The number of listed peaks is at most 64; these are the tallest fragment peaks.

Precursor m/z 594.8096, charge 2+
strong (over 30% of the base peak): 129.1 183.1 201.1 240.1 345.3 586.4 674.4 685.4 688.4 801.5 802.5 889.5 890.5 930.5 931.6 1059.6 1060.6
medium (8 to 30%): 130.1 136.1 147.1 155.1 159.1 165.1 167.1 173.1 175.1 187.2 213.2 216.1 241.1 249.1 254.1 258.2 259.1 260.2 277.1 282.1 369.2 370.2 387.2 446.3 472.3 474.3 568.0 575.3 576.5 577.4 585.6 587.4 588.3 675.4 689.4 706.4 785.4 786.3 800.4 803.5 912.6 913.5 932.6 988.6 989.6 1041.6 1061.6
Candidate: [Acetyl]-ASVSQVEADLK
Confidence: 0.80
Measured neutral mass: 1187.605 Da
Fragment assignments: [(129.1, "y1-H2O"), (147.1, "y1"), (173.1, "a2"), (183.1, "b2-H2O"), (201.1, "b2"), (260.2, "y2"), (282.1, "b3-H2O"), (369.2, "b4-H2O"), (387.2, "b4"), (446.3, "y4"), (575.3, "y5"), (674.4, "y6"), (675.4, "y6 M+1"), (802.5, "y7"), (803.5, "y7 M+1"), (889.5, "y8"), (890.5, "y8 M+1"), (988.6, "y9"), (989.6, "y9 M+1")]

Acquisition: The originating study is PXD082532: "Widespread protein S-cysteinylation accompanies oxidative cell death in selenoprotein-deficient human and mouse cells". Species listed for the study: Homo sapiens and Mus musculus. In situ TCA precipitation, lysis with NEM thiol blocking, acetone re-precipitation, in-gel trypsin digestion; C18 nanoLC 130-min gradient, Orbitrap Fusion Lumos with FAIMS (-40/-55/-70 V), DDA with HCD and ion-trap MS2. Experimental condition: extract: in-gel tryptic digest. Digested with trypsin. These are HCD spectra acquired on Orbitrap Fusion Lumos. Fragment masses are of low resolution, good to about 0.5 m/z.